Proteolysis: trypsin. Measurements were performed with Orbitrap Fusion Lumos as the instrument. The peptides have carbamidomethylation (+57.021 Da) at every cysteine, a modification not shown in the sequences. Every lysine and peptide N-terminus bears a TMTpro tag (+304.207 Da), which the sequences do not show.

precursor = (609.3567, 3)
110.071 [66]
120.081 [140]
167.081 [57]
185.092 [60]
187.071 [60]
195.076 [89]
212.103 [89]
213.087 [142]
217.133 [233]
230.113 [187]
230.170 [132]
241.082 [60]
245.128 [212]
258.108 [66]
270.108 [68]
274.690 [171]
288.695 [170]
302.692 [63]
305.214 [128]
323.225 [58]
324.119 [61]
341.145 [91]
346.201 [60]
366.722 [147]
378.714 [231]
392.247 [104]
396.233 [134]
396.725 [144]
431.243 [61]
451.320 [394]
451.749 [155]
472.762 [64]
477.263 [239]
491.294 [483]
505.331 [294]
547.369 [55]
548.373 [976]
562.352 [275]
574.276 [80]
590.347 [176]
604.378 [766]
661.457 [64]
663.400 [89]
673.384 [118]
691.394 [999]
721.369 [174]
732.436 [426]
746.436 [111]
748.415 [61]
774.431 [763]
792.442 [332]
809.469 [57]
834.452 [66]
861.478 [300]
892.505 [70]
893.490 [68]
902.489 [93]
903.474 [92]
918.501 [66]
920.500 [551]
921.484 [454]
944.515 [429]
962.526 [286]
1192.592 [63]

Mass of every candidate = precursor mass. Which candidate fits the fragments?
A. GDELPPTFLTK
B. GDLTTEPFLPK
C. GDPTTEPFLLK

Selected: B, GDLTTEPFLPK. How many b and y ions match? 2 for A, 9 for B and 2 for C.

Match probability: 99%
Assigned peaks: 120.081 (imm. F) | 217.133 (int(PF-CO)) | 245.128 (int(PF)) | 274.690 (y(2)++) | 305.214 (intact tag) | 451.320 (y(1)) | 477.263 (b(2)) | 548.373 (y(2)) | 562.352 (a(3)) | 590.347 (b(3)) | 661.457 (y(3)) | 663.400 (a(4)) | 673.384 (b(4)-H2O) | 691.394 (b(4)) | 774.431 (b(5)-H2O) | 792.442 (b(5)) | 893.490 (a(6)) | 903.474 (b(6)-H2O) | 921.484 (b(6))